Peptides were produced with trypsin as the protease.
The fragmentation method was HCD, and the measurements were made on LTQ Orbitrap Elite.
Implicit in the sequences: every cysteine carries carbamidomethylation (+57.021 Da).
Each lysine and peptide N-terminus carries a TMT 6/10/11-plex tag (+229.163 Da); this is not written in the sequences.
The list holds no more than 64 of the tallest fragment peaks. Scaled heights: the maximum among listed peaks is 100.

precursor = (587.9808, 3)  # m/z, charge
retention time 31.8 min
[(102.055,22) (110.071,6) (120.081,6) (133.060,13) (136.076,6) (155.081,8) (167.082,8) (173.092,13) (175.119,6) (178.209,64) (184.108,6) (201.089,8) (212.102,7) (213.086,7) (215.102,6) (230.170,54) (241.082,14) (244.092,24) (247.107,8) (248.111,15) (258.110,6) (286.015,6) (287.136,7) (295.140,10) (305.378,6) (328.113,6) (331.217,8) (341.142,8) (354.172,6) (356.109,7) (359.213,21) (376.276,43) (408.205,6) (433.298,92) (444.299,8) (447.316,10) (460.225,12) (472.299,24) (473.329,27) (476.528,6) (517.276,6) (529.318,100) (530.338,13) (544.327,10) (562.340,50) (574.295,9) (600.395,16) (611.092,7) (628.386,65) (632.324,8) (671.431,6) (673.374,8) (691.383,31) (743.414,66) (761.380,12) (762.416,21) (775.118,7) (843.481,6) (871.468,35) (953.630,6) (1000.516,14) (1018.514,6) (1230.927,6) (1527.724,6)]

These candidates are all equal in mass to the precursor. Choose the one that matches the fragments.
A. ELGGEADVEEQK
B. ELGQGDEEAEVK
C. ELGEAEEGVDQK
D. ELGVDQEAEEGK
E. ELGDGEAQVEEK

Option: D; peptide: ELGVDQEAEEGK.

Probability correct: 99%
Ion assignments: {"102.055": "imm(E)", "173.092": "internal EA-CO", "201.089": "internal EA", "215.102": "internal VD", "230.170": "tag ion", "244.092": "internal DQ", "258.110": "internal QE", "331.217": "a1", "359.213": "b1", "376.276": "y1", "433.298": "y2", "444.299": "a2", "472.299": "b2", "529.318": "b3", "544.327": "y3-H2O", "562.340": "y3", "600.395": "a4", "628.386": "b4", "673.374": "y4-H2O", "691.383": "y4", "743.414": "b5", "762.416": "y5", "843.481": "a6", "871.468": "b6", "1000.516": "b7"}